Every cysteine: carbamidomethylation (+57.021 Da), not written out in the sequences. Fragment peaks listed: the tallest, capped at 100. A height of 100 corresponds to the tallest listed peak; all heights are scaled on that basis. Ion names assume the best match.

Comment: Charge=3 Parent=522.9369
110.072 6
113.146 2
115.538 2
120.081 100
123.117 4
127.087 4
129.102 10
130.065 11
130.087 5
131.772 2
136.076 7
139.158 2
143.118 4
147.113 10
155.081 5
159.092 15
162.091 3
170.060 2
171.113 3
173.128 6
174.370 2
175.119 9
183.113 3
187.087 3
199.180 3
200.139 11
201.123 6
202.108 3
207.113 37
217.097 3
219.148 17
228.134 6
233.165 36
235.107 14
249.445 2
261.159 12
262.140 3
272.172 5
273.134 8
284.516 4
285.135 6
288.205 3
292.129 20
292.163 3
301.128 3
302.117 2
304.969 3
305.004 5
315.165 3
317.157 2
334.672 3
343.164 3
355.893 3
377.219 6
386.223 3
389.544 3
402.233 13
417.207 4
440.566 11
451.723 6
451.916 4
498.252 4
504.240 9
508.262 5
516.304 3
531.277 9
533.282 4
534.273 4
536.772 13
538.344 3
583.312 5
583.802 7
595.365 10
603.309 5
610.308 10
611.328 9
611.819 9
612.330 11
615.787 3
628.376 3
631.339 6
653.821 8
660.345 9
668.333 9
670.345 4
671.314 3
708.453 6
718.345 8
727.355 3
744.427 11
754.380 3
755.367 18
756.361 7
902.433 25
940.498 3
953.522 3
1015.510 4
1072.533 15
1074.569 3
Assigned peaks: {"Imm-F": 120.081, "internal-FS-CO": 207.113, "a2": 233.165, "y8": 902.433, "internal-SFG": 292.129, "y7": 755.367, "y10": 1072.533, "internal-FS": 235.107, "y4": 402.233, "y10 2+": 536.772, "b2": 261.159, "y11 2+": 610.308, "y1-H2O": 129.102, "y1": 147.113, "y5": 531.277, "y6": 668.333, "y12 2+": 653.821, "y13-H2O 2+": 718.345, "y8 2+": 451.723, "Imm-H": 110.072, "y1-NH3": 130.087, "y9 2+": 508.262, "internal-GP": 155.081, "y9": 1015.510, "b5-H2O": 534.273, "internal-GL-CO": 143.118, "internal-GP-CO": 127.087, "y6 2+": 334.672, "y13 2+": 727.355, "internal-GL": 171.113, "internal-FS-H2O": 217.097}
Best hit: IFSFGLFSHEGPTK 0.99
PTMs: none | Formula: C75H107N17O20 | Calculated mass: 1565.7878 Da | Error: +0.7 ppm | Explained intensity: 55% | Order not fixed by the main ion series: G11-T13

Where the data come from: The proteins had been digested by trypsin. Instrument = Q Exactive HF-X; fragmentation = HCD.